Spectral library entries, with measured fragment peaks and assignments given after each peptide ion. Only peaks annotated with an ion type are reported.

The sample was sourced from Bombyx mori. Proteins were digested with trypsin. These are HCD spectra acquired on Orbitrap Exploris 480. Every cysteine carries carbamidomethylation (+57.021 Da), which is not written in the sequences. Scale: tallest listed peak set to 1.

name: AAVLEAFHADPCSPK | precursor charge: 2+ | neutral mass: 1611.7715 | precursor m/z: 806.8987
mass/charge  rel. int.  Ion
185.166  0.044  int(VL-CO)
213.161  0.050  int(VL)
226.157  0.082  y2-H2O
242.152  0.486  b3
244.167  0.406  y2
258.092  0.032  int(PC)
313.190  0.045  y3-H2O
314.173  0.080  y3-NH3
324.132  0.082  int(HAD)
327.242  0.042  a4
331.200  0.174  y3
342.206  0.034  int(VLE)
345.128  0.106  int(PCS)
355.236  0.092  b4
356.175  0.031  int(AFH)
413.246  0.041  int(AVLE)
471.203  0.060  int(FHAD)
484.281  0.096  b5
491.232  0.039  y4
555.318  0.112  b6
565.262  0.052  y10++
570.276  0.038  y5-H2O
588.285  1.000  y5
629.785  0.045  y11++
686.324  0.083  y12++
702.388  0.048  b7
703.308  0.108  y6
735.862  0.047  y13++
774.350  0.205  y7
811.456  0.041  a8
839.446  0.097  b8
910.490  0.063  b9
911.409  0.325  y8
1025.514  0.312  b10
1058.481  0.246  y9
1129.517  0.254  y10
1240.551  0.039  y11-H2O
1258.562  0.236  y11
1282.605  0.030  b12
1351.621  0.049  b13-H2O
1369.626  0.048  b13
1371.647  0.142  y12
Conf.: 99%